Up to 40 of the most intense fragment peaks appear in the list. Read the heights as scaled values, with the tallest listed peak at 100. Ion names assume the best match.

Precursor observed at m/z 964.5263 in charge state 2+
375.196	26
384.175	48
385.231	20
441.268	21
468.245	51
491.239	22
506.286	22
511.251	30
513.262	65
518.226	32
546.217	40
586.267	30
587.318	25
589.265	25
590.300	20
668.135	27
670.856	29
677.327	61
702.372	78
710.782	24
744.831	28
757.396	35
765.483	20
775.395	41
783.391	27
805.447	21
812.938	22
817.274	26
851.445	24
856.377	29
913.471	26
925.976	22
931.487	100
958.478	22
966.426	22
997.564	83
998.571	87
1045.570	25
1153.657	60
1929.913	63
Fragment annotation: 702.372 (y8) | 997.564 (y11) | 1153.657 (y13) | 513.262 (b5) | 775.395 (b7) | 931.487 (b9) | 757.396 (b7-H2O) | 913.471 (b9-H2O) | 998.571 (y11 M+1)
Best match: GLNDLYVGVPVVIGAGGAEK (prob. 60%)

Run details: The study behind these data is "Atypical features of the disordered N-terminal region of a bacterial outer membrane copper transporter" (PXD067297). organism=Caulobacter vibrioides NA1000. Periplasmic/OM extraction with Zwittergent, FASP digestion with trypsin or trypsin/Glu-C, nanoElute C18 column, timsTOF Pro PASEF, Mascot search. Recorded for this sample: strain: NA1000; medium: PYE. Protein cleavage by trypsin. Spectra from timsTOF Pro.